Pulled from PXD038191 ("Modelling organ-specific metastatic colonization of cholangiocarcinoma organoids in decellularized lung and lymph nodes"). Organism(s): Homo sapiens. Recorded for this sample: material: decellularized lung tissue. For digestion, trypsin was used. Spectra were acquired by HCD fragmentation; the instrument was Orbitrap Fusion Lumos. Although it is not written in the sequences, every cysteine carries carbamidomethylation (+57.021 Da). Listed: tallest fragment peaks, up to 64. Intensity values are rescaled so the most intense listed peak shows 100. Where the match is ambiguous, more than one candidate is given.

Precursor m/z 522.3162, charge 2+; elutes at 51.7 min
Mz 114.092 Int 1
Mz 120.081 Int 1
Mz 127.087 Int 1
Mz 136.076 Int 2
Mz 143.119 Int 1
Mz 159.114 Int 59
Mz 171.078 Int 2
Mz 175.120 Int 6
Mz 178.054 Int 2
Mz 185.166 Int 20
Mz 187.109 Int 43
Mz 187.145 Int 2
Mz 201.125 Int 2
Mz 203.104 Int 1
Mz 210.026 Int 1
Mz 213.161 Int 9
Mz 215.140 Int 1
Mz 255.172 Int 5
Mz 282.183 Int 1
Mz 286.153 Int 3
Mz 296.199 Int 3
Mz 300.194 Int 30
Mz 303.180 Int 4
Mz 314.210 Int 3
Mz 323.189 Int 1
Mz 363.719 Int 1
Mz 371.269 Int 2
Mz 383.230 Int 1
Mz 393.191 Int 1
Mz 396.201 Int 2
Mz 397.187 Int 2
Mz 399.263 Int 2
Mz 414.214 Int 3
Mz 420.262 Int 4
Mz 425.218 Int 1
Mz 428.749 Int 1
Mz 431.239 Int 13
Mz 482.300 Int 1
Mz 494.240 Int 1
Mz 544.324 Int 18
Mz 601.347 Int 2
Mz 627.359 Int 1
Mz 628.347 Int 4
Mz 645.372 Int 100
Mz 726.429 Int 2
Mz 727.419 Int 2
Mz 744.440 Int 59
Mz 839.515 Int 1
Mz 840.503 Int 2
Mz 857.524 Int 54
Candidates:
  SVLVTIQQR	very strong
Calculated mass: 1042.6135 Da
Matched intensity: 94%
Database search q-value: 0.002
Taxon: Homo sapiens
Cleavage: one end was not made by the enzyme
Order not fixed by the main ion series: S1-V2
What each peak is: a2 (159.114), y1 (175.120), VL-28 internal (185.166), b2 (187.109), TI-28 internal (187.145), VT internal (201.125), VL internal (213.161), TI internal (215.140), b3-18 (282.183), y2-17 (286.153), LVT-18 internal (296.199), b3 (300.194), y2 (303.180), LVT internal (314.210), y5(2+) (323.189), y6-18(2+) (363.719), a4 (371.269), b4 (399.263), y3-17 (414.214), y7-18(2+) (420.262), y3 (431.239), b5-18 (482.300), y4 (544.324), y5-18 (627.359), y5-17 (628.347), y5 (645.372), y6-18 (726.429), y6-17 (727.419), y6 (744.440), y7-18 (839.515), y7-17 (840.503), y7 (857.524)